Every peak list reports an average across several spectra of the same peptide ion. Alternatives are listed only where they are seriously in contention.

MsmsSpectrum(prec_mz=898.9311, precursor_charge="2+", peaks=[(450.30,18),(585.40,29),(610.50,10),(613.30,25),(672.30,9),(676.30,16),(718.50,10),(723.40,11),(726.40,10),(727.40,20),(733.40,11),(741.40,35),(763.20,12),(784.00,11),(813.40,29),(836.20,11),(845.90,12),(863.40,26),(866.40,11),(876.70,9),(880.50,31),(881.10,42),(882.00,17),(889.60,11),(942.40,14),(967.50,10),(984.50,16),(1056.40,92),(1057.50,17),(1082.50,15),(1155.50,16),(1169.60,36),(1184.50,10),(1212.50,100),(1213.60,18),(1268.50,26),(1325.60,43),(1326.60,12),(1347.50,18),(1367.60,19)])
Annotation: 450.30 y4; 613.30 y5; 726.40 y6; 813.40 y7; 942.40 y8; 1056.40 y9; 1155.50 y10; 1212.50 y11; 1325.60 y12; 727.40 y13^2; 784.00 y14^2; 585.40 b5; 741.40 b7; 984.50 b9; 1184.50 b11; 1347.50 b12; 718.50 y13-18^2; 723.40 b7-18; 967.50 b9-17; 1057.50 y9 13C; 1213.60 y11 13C; 1326.60 y12 13C
Proposed peptide: DDIQLGVNESLYDTSK
P(correct): 99%
Other possibilities: none
Mods: none
Monoisotopic mass: 1795.8476 Da
Explained intensity: 64%
Organism: Schizosaccharomyces pombe
Order not shown by the fragments: D13-K16

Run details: This one is from Schizosaccharomyces pombe. Note that fragmentation was by CID. MS2 resolution: low (0.5 m/z tolerance).